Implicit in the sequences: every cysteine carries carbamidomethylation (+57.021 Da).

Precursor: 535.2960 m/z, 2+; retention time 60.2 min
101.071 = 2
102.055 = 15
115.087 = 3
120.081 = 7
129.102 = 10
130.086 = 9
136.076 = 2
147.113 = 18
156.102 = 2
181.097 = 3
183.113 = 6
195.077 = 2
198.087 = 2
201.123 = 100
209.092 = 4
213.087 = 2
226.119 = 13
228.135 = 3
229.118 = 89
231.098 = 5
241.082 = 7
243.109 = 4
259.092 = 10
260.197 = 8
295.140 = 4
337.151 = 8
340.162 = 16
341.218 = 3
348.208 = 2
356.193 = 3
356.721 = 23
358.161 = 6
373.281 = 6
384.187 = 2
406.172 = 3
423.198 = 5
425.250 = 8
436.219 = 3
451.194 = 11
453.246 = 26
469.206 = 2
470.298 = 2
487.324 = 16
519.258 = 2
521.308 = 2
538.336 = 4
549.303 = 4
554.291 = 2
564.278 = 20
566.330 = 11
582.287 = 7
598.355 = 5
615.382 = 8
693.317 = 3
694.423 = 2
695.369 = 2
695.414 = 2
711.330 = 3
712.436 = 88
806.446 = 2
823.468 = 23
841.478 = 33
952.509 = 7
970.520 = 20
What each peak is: 147.113 [y1 +K]; 260.197 [y2 +I]; 373.281 [y3 +L]; 487.324 [y4 +N]; 615.382 [y5 +Q]; 712.436 [y6 +P]; 356.721 [y6++]; 841.478 [y7 +E]; 970.520 [y8 +E]; 229.118 [b2 +VE]; 358.161 [b3 +E]; 129.102 [y1-H2O]; 130.086 [y1-NH3]; 470.298 [y4-NH3]; 598.355 [y5-NH3]; 695.414 [y6-NH3]; 348.208 [y6-NH3++]; 823.468 [y7-H2O]; 952.509 [y8-H2O]; 201.123 [a2]; 226.119 [internal PQ]; 228.135 [internal NL]; 231.098 [internal EE-CO]; 241.082 [internal EE-H2O]; 243.109 [internal QN]; 259.092 [internal EE]; 340.162 [internal PQN]; 341.218 [internal NLI]; 356.193 [internal QNL]; 453.246 [internal PQNL]; 469.206 [internal EPQN]; 566.330 [internal PQNLI]; 101.071 [imm(Q)]; 102.055 [imm(E)]
Call: VEEPQNLIK - 0.99
Mods: none; Molecular formula: C47H80N12O16; Calculated mass: 1068.5815 Da; Matched intensity: 82%; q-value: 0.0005; From protein: Albumin (ALB, P02768); Precursor neutral mass: 1068.577 Da; Specificity: one end was not made by the enzyme; Stretches of unproven order: none

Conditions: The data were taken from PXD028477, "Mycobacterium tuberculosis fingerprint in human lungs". Organisms in this study: Homo sapiens and Mycobacterium tuberculosis H37Rv. The sample: material: exhaled breath condensate; extract: total protein, trypsin digest. Protease: trypsin. The mass spectrometer was Q Exactive HF-X.